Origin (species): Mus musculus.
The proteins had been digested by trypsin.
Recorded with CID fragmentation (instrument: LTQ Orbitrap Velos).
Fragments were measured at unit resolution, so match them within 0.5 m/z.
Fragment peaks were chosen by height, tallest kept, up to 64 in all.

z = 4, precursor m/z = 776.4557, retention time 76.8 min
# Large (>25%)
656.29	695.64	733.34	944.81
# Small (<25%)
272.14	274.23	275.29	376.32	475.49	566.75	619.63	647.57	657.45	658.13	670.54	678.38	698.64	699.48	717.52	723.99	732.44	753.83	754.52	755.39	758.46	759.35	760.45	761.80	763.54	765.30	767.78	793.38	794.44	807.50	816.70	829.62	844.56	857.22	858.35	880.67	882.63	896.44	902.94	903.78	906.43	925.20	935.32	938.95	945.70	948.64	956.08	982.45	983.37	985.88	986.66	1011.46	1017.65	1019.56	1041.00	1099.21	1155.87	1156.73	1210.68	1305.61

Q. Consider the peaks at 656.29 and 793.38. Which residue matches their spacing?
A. Difference 137.09, in line with histidine (H) (residue mass 137.06).

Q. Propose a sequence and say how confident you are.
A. [TMT6plex]-TPLSALGLK[TMT6plex]PHNPADILLHPTGEPR
Chance of being right: 0.99

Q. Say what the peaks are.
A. y2 272.14 | y6 656.29 | b15^3 658.13 | b9^2 670.54 | b16^3 695.64 | b17^3 733.34 | y7 793.38 | b19^3 816.70 | b12^2 844.56 | y16^2 882.63 | y8 906.43 | y24^3 925.20 | b23^3 944.81 | b8 982.45 | y9 1019.56 | b17^2 1099.21 | b18^2 1155.87

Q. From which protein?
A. Tensin-1 (Tns1, A0A087WQS0), residues 1133 to 1157.